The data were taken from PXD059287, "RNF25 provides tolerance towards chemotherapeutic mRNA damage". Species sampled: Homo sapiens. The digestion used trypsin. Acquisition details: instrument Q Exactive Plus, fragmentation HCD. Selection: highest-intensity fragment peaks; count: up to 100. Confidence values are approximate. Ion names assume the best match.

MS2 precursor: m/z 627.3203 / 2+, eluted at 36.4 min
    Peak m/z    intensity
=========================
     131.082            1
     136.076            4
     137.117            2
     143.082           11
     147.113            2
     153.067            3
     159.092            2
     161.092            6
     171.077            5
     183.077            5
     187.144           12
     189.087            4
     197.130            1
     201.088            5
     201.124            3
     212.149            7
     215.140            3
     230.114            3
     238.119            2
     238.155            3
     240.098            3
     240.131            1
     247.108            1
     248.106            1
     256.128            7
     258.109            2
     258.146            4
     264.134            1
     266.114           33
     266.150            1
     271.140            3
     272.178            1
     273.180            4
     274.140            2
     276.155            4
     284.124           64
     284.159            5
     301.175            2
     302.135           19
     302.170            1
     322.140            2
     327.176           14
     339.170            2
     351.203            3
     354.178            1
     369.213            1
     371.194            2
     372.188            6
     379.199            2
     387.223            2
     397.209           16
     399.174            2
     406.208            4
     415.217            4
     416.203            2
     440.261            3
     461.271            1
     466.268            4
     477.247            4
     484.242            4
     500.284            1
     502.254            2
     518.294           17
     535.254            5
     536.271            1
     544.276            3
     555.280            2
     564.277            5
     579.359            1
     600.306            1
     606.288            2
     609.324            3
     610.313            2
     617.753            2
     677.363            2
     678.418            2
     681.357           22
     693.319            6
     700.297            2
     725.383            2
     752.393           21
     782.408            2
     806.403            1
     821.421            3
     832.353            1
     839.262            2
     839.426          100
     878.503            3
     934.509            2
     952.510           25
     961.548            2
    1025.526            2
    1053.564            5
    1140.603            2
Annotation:
- 136.08: Imm-Y
- 147.11: y1
- 161.09: internal ST-CO
- 171.08: internal ST-H2O
- 183.08: b2-H2O
- 187.14: internal TI-CO
- 189.09: internal ST
- 197.13: internal TI-H2O
- 201.09: b2
- 201.12: internal IS
- 215.14: internal TI
- 258.15: y2-H2O
- 274.14: a3
- 276.16: y2
- 284.12: b3-H2O
- 284.16: internal STI-H2O
- 302.14: b3
- 302.17: internal STI
- 322.14: internal SAY
- 354.18: internal K[GG]E-H2O
- 372.19: internal K[GG]E
- 387.22: a4
- 397.21: b4-H2O
- 406.21: internal YK[GG]
- 415.22: b4
- 477.25: internal AYK[GG]
- 484.24: b5-H2O
- 500.28: y3-H2O
- 502.25: b5
- 518.29: y3
- 535.25: internal YK[GG]E
- 555.28: b6-H2O
- 564.28: internal SAYK[GG]
- 606.29: internal AYK[GG]E
- 681.36: y4
- 752.39: y5
- 821.42: y6-H2O
- 839.43: y6
- 934.51: y7-H2O
- 952.51: y7
- 1053.56: y8
- 1140.60: y9
Proposed peptide: [Acetyl]-ASTISAYK[GG]EK (confidence 99%)
Modifications: acetylation on the N-terminus and a diglycine remnant of ubiquitin on K8 | Theoretical neutral mass: 1252.6299 Da | Share of listed intensity explained: 70% | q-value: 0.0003 | From protein: Stathmin-3 (STMN3, Q9NZ72) | Residues: 2-11